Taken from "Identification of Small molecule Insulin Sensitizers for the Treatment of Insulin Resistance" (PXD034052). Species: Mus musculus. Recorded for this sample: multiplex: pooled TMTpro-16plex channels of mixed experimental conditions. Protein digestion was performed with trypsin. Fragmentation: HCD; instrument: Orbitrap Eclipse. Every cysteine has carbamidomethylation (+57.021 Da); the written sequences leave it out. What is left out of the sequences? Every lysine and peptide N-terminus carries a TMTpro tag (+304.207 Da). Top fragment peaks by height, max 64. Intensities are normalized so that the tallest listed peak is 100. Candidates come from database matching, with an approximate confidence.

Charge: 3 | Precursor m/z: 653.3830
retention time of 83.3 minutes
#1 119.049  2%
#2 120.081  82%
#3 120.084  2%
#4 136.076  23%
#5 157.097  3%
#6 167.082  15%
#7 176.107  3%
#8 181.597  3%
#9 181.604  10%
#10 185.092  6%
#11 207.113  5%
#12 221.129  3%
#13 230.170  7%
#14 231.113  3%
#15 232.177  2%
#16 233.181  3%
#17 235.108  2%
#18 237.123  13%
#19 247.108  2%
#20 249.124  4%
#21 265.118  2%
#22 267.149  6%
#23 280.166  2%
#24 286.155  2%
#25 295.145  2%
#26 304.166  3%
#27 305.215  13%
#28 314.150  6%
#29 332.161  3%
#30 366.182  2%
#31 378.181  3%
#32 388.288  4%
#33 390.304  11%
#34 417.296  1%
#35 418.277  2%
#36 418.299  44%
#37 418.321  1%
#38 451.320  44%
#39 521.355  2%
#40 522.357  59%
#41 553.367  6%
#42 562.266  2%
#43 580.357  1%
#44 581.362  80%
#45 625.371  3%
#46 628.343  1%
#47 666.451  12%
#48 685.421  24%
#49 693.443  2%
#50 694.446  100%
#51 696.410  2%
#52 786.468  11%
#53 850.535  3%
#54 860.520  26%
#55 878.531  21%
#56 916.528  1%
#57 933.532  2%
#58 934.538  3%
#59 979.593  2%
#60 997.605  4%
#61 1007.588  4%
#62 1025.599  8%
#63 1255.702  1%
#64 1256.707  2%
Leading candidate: LYLPSFFTYAK (0.99)
Monoisotopic mass: 1957.1210 Da
Explained intensity: 90%
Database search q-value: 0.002
From protein: Mitochondrial carrier homolog 1 (Mtch1, Q791T5)
Measured neutral mass: 1957.127 Da
Peptide ends: one end was not made by the enzyme
Order taken from the database: P4-S5
Fragment annotation:
#1 119.049  2% <none>
#2 120.081  82% <F immonium>
#3 120.084  2% <none>
#4 136.076  23% <Y immonium>
#5 157.097  3% <internal-PS-CO>
#6 167.082  15% <internal-PS-H2O>
#7 176.107  3% <none>
#8 181.597  3% <none>
#9 181.604  10% <none>
#10 185.092  6% <internal-PS>
#11 207.113  5% <internal-SF-CO>
#12 221.129  3% <internal-FT-CO>
#13 230.170  7% <none>
#14 231.113  3% <internal-FT-H2O>
#15 232.177  2% <none>
#16 233.181  3% <none>
#17 235.108  2% <internal-SF>
#18 237.123  13% <internal-TY-CO>
#19 247.108  2% <internal-TY-H2O>
#20 249.124  4% <internal-FT>
#21 265.118  2% <internal-TY>
#22 267.149  6% <internal-FF-CO>
#23 280.166  2% <none>
#24 286.155  2% <none>
#25 295.145  2% <internal-FF>
#26 304.166  3% <none>
#27 305.215  13% <cleaved tag>
#28 314.150  6% <internal-PSF-H2O>
#29 332.161  3% <internal-PSF>
#30 366.182  2% <none>
#31 378.181  3% <none>
#32 388.288  4% <none>
#33 390.304  11% <a1>
#34 417.296  1% <none>
#35 418.277  2% <none>
#36 418.299  44% <b1>
#37 418.321  1% <none>
#38 451.320  44% <y1>
#39 521.355  2% <none>
#40 522.357  59% <y2>
#41 553.367  6% <a2>
#42 562.266  2% <none>
#43 580.357  1% <none>
#44 581.362  80% <b2>
#45 625.371  3% <none>
#46 628.343  1% <none>
#47 666.451  12% <a3>
#48 685.421  24% <y3>
#49 693.443  2% <none>
#50 694.446  100% <b3>
#51 696.410  2% <none>
#52 786.468  11% <y4>
#53 850.535  3% <a5>
#54 860.520  26% <b5-H2O>
#55 878.531  21% <b5>
#56 916.528  1% <none>
#57 933.532  2% <y5>
#58 934.538  3% <none>
#59 979.593  2% <none>
#60 997.605  4% <a6>
#61 1007.588  4% <b6-H2O>
#62 1025.599  8% <b6>
#63 1255.702  1% <b8-H2O>
#64 1256.707  2% <b8-H2O 13C>